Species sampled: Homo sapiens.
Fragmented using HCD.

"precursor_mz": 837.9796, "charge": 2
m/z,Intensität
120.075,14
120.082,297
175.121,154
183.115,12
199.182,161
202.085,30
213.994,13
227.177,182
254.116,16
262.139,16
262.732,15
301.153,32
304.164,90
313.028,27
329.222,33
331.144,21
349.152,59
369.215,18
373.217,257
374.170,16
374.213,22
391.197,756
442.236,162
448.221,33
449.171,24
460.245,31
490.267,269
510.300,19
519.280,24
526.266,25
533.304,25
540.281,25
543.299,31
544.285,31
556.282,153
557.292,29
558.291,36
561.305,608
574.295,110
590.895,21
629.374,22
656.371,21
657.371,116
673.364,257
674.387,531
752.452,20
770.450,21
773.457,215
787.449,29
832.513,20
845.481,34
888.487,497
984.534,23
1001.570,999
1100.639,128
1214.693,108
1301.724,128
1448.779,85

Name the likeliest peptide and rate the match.
ILFSNVLDVLAVSER - 0.99

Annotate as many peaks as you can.
ion	m/z
immonium F	120.082
y1	175.121
a2	199.182
int. SN	202.085
b2	227.177
int. SNV	301.153
y2	304.164
int. FSN-18	331.144
int. FSN	349.152
y3-17	374.170
y3	391.197
int. NVLD	442.236
int. FSNV	448.221
y4	490.267
y5-18	543.299
b5-17	558.291
y5	561.305
b6-17	657.371
b6	674.387
b7-17	770.450
y7	773.457
y8	888.487
b9	1001.570
y10	1100.639
y11	1214.693
y12	1301.724
y13	1448.779

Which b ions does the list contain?
b2, b6 and b9.

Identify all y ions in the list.
y1, y2, y3, y4, y5, y7, y8, y10, y11, y12 and y13.

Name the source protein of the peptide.
Ephexin-1 (NGEF, Q8N5V2), residues 316 to 330.